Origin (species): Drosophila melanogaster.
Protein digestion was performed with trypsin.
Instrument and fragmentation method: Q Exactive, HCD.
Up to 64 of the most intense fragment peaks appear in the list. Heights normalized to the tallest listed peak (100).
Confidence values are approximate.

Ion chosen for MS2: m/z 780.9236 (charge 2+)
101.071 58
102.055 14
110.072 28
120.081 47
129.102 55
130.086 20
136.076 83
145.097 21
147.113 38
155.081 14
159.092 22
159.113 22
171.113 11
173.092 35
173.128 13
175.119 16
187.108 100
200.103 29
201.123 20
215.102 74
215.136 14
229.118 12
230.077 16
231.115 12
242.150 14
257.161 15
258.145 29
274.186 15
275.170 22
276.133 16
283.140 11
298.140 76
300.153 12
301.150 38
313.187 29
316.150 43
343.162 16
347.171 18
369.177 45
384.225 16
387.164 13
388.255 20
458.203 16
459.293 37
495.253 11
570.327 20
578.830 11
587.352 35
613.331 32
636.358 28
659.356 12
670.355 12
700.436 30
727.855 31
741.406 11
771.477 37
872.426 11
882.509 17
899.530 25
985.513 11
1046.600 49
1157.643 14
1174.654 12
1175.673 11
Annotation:
a2: 187.108
b3-H2O: 298.140
b2: 215.102
Q immonium: 101.071
y1-H2O: 129.102
y9: 1046.600
F immonium: 120.081
b4-H2O: 369.177
b3: 316.150
internal-TAQ: 301.150
y1: 147.113
y4: 459.293
y7: 771.477
y5: 587.352
internal-TA: 173.092
y6: 700.436
internal-AQ: 200.103
y2-NH3: 258.145
internal-QAI: 313.187
y8: 899.530
y2: 275.170
internal-TA-CO: 145.097
y3: 388.255
y5-NH3: 570.327
internal-VT: 201.123
y1-NH3: 130.086
internal-AQF: 347.171
y8-NH3: 882.509
internal-QF: 276.133
internal-AIQA: 384.225
y2-H2O: 257.161
internal-IQ: 242.150
internal-TA-H2O: 155.081
internal-VT-CO: 173.128
y10: 1174.654
internal-TAQ-H2O: 283.140
Rank 1: DVTAQFQAIQALQK
Match probability: 0.99
Mods: none; Chemical formula: C69H113N19O22; Calculated mass: 1559.8308 Da; Cleavages seen: 12 of 13; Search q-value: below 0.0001; Organism: Drosophila melanogaster; Observed mass: 1559.833 Da